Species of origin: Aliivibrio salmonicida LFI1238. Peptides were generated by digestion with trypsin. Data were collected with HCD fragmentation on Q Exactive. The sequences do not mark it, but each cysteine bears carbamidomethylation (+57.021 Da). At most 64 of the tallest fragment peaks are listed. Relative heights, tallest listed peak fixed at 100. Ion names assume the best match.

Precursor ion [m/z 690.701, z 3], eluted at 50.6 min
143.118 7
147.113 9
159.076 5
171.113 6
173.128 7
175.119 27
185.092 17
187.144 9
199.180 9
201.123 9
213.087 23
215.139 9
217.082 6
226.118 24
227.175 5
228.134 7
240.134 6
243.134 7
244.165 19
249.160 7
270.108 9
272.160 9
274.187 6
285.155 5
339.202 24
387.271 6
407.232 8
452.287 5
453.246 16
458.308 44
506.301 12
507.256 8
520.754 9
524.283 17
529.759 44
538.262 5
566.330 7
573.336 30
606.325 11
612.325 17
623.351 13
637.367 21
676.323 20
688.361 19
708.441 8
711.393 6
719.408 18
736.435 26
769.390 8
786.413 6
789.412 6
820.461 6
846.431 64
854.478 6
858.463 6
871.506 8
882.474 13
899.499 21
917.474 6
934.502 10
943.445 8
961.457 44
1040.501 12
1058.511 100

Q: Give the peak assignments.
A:
- y(10), 1058.511
- y(8), 846.431
- y(9), 961.457
- y(4), 458.308
- y(10)^2, 529.759
- y(5), 573.336
- y(1), 175.119
- b(7), 736.435
- b(3), 339.202
- int. PQ, 226.118
- int. PD, 213.087
- b(6), 637.367
- b(8), 899.499
- y(6), 688.361
- b(7)-17, 719.408
- int. PD-28, 185.092
- int. PQLNA, 524.283
- int. PQLN, 453.246
- int. PQLNAV, 623.351
- b(8)-17, 882.474
- y(10)-18, 1040.501
- y(10)-18^2, 520.754
- int. PDG, 270.108
- a(7), 708.441
- a(8), 871.506
- y(9)-18, 943.445
- b(5), 566.330
- int. LN, 228.134
- int. AV-28, 143.118
- y(7), 789.412
- int. TD, 217.082
- y(2), 274.187
- int. AV, 171.113
- y(3), 387.271
- int. NAV, 285.155
- b(4), 452.287
- int. GT, 159.076

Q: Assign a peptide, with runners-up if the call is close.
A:
#1 LPQLNAVYIPDGTDDALVR: 99%

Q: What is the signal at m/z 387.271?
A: The peak at m/z 387.271 is the ion y(3), which here means the last 3 residues (LVR), charge 1+.

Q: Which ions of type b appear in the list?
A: b3, b4, b5, b6, b7 and b8.

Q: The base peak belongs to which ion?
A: The peak at m/z 1058.511 is y(10): the last 10 residues (PDGTDDALVR), charge 1+.